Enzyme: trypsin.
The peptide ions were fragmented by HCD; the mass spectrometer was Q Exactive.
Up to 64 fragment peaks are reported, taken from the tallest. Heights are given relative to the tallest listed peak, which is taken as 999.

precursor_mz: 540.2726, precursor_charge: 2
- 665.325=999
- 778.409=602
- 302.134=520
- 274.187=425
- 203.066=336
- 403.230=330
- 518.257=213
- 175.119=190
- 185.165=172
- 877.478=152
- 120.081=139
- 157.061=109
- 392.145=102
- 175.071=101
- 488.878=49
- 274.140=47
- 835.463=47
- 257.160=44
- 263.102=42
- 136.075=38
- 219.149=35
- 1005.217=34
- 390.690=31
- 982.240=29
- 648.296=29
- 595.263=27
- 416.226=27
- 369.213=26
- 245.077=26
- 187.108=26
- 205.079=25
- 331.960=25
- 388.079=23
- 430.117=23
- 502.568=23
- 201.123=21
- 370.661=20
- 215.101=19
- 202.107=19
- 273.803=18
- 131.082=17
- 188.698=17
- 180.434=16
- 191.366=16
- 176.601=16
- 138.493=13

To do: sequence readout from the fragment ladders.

The precursor ion at m/z 540.2726 carries charge 2+, so its neutral mass is 1078.531 Da.

y-ion series, C-terminus onward, starting at 19.018 (water plus a proton):
y1 175.119: +156.101 = R
y2 274.187: +99.068 = V
y3 403.230: +129.043 = E
y4 518.257: +115.027 = D
y5 665.325: +147.068 = F
y6 778.409: +113.084 = L/I
y7 877.478: +99.069 = V
Beyond the last y ion, up to the whole peptide (MH+): 202.06 = tentatively A + M, or C + V, or D + S, order unknown

Reading the b ions from the N-terminus, with a proton (1.007) as the start:
b2 203.066: +202.059 = tentatively A + M, or C + V, or D + S, order unknown
b3 302.134: +99.068 = V

Partial sequence: <202.059>VLFDEVR. Any L could be I.

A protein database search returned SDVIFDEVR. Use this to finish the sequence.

The gap of 202.059 is SD, calculated 202.059.
Whole peptide: calculated 1078.529 Da, measured 1078.531.

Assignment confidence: 99%
Peak assignments:
- y1, 175.119
- y2, 274.187
- y3, 403.230
- y4, 518.257
- y5, 665.325
- y6, 778.409
- y7, 877.478
- b2, 203.066
- b3, 302.134
- y2-NH3, 257.160
- y5-NH3, 648.296
- a2, 175.071
- a3, 274.140
- int DV-CO, 187.108
- int DV, 215.101
- int DE, 245.077
- int FD, 263.102
- int FDE, 392.145
- imm. F, 120.081